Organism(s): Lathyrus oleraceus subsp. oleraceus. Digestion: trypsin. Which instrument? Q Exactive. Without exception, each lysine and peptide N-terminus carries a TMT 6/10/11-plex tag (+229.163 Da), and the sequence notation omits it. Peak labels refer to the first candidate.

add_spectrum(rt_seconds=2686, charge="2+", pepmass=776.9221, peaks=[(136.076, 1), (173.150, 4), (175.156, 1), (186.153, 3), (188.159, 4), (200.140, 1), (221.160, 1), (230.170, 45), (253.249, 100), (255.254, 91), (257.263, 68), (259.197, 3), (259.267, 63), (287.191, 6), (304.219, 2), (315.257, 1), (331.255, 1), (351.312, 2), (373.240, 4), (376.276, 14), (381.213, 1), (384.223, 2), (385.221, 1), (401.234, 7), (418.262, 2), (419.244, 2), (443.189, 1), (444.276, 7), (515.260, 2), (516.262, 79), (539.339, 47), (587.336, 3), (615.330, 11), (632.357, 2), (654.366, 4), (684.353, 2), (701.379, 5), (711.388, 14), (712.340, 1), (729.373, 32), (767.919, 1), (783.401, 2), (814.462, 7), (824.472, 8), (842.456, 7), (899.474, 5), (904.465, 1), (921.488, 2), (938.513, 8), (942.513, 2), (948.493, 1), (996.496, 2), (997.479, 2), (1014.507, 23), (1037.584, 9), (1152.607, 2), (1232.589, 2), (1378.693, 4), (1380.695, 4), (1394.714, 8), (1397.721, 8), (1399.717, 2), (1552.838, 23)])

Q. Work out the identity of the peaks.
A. 516.26 b3, 539.34 y2, 230.17 whole tag, 729.37 b5, 1552.84 prec, 1014.51 b8, 711.39 y4, 376.28 y1, 615.33 b4, 1037.58 y7, 938.51 y6, 824.47 y5, 401.23 b2, 814.46 a6, 842.46 b6, 287.19 b1, 701.38 a5, 899.47 b7, 373.24 a2, 654.37 y3, 587.34 a4, 259.20 a1, 996.50 b8-H2O, 997.48 b8-NH3, 1152.61 y8, 384.22 internal VNLG, 921.49 y6-NH3, 712.34 b5-NH3, 136.08 Imm-Y, 767.92 prec-H2O++, 443.19 internal NDVN

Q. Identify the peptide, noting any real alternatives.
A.
- GNDVNLGDYK (0.99)

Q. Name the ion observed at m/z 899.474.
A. What appears at m/z 899.474 is b7, namely the first 7 residues (GNDVNLG), charge 1+.